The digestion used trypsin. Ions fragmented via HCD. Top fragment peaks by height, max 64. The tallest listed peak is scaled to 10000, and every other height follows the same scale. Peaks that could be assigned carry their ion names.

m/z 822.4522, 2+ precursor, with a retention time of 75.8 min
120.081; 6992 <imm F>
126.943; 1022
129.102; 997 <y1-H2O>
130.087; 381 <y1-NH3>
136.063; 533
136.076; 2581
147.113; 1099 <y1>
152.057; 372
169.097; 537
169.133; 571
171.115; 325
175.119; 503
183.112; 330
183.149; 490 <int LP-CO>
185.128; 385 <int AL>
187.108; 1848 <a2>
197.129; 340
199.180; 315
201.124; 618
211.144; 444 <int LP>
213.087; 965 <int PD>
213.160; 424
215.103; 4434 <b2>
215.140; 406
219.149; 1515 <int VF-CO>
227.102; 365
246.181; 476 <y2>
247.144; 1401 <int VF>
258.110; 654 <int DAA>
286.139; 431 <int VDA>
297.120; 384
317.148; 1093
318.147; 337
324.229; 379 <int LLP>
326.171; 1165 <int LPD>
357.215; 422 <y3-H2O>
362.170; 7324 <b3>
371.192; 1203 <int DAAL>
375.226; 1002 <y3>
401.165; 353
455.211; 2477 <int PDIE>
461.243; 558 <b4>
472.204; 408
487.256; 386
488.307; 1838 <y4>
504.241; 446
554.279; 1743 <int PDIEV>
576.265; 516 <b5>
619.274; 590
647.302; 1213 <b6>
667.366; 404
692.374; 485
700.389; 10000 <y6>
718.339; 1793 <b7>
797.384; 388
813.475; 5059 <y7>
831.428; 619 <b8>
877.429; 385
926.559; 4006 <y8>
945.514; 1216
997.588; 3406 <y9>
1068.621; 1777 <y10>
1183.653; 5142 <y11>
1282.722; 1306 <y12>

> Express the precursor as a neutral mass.
By the relation M = (m/z − 1.00728) × 2, M is 1642.890 Da.

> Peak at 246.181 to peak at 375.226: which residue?
Spacing 129.045 -> glutamate (E), residue mass 129.043.

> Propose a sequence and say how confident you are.
  DVFVDAALLPDIEVK - 99%

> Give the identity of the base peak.
m/z: 700.389 | Ion: y6 | Description: the last 6 residues (PDIEVK), charge 1+

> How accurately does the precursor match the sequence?
Against the calculated m/z of 822.4482, the error is +4.9 ppm.